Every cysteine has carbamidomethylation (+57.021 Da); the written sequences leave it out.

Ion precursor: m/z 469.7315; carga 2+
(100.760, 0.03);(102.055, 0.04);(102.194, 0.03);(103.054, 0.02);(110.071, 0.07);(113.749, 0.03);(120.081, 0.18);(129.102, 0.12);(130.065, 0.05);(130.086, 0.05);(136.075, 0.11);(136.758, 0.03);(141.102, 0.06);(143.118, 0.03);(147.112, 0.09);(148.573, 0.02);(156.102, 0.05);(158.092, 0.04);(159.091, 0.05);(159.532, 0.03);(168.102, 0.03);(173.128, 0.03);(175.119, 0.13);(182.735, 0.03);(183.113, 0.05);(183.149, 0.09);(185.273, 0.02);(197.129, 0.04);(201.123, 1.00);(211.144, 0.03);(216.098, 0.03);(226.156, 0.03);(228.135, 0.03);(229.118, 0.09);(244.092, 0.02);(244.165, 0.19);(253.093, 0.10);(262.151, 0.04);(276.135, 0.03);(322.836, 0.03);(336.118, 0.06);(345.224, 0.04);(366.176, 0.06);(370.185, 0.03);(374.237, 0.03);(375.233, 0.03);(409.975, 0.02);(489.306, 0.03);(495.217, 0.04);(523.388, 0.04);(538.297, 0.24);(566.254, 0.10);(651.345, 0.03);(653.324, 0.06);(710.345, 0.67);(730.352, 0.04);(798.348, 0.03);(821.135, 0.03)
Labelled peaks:
175.12: y1 +R
262.15: y2 +S
375.23: y3 +L
538.30: y4 +Y
653.32: y5 +D
710.35: y6 +G
229.12: b2 +DI
158.09: y1-NH3
201.12: a2
336.12: internal-GDY
136.08: imm(Y)
Top candidate: DIGDYLSR (near certain, 99%)
PTMs: none | Precursor error: -2.2 ppm | Intensity explained: 52% | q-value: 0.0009 | Precursor neutral mass: 937.448 Da | Residues whose order the peaks leave open: D1-I2
Likely interfering peptide: DHIEAIANWDPK, charge 3, m/z 470.23; its peaks: y1 147.11, y2 244.17, b2 253.09, b3 366.18, b4 495.22, b5 566.25, y6 730.35

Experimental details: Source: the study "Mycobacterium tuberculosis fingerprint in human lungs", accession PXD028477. Species in the dataset: Homo sapiens and Mycobacterium tuberculosis H37Rv. Sample details: material: exhaled breath condensate; extract: total protein, trypsin digest. Proteins were cut into peptides with trypsin. For these measurements the instrument was Q Exactive HF-X.